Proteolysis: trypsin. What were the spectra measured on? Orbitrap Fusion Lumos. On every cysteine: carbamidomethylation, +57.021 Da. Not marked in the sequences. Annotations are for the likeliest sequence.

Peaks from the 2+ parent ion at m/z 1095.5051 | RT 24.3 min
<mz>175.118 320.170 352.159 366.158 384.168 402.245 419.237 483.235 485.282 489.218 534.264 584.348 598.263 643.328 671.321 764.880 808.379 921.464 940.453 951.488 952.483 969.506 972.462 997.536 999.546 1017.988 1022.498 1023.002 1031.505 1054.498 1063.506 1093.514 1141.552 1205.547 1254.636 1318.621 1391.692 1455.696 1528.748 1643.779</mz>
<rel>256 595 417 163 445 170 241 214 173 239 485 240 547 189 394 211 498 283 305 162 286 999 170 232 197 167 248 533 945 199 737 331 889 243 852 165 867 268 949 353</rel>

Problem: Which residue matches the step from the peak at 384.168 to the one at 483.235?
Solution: That is a gap of 99.067, so it matches valine (V) (residue mass 99.068).

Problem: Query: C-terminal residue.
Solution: Arginine, R.

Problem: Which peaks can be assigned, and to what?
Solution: 175.118 y1, 402.245 y3, 1205.547 y10, 1318.621 y11, 1455.696 y12, 972.462 y16^2, 384.168 b3, 483.235 b4, 598.263 b5, 485.282 y4-CH4SO, 584.348 y5-CH4SO, 969.506 y8-CH4SO, 1141.552 y10-CH4SO, 1254.636 y11-CH4SO, 1391.692 y12-CH4SO, 1528.748 y13-CH4SO, 1643.779 y14-CH4SO, 940.453 y16-CH4SO^2, 320.170 b3-CH4SO, 366.158 b3-H2O, 419.237 b4-CH4SO, 534.264 b5-CH4SO, 671.321 b6-CH4SO, 808.379 b7-CH4SO, 921.464 b8-CH4SO, 1093.514 b10-CH4SO, 1063.506 prec-CH4SO^2

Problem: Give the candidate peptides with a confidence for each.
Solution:
1. M[+15.9949]VHVDHHLGDQQEVM[+15.9949]LNR (99%)

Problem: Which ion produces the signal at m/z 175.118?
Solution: m/z 175.118 represents y1, namely the last residue (R), charge 1+.

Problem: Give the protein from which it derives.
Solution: Co-chaperone DjlA N-terminal domain-containing protein (Fjoh_0532, A5FMJ4), residues 85 to 102.

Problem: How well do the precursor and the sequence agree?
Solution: With a calculated m/z of 1095.5126, the error comes to -6.8 ppm.

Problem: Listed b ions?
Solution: b3, b4 and b5.